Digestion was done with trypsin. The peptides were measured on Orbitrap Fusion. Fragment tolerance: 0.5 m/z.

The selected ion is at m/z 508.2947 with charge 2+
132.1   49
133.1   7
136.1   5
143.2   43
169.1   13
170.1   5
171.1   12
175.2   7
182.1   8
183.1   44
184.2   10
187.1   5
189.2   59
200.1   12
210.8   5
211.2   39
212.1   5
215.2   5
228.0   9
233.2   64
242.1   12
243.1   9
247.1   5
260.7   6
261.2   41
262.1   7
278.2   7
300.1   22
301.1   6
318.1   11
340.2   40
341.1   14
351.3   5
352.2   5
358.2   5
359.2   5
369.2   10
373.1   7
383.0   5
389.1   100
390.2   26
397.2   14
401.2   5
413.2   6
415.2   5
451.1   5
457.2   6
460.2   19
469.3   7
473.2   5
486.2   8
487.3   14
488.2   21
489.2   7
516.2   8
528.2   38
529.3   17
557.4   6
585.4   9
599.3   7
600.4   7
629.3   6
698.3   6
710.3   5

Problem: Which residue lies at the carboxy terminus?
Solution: L/I (leucine or isoleucine).

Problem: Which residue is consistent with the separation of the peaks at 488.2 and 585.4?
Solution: Peak-to-peak difference 97.2; matches proline (P), residue mass 97.1.

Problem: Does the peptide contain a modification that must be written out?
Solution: No reportable modification.

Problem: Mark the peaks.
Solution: 132.1 = y(1), 189.2 = y(2), 318.1 = y(3), 528.2 = y(5), 261.2 = b(2), 389.1 = b(3), 488.2 = b(4), 585.4 = b(5), 698.3 = b(6), 171.1 = y(2)-H2O, 300.1 = y(3)-H2O, 413.2 = y(4)-H2O, 233.2 = a(2), 557.4 = a(5), 390.2 = b(3) iso1, 489.2 = b(4) iso1, 529.3 = y(5) iso1

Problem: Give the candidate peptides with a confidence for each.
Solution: FLQVPLEGL [very strong]

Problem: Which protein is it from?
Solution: Photosystem I assembly protein Ycf4 (ycf4, Q118V7), residues 179 to 187.

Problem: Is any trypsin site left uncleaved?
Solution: No, none.

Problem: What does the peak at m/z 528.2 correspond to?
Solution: Ion y(5) is the peak at m/z 528.2: the last 5 residues (PLEGL), charge 1+.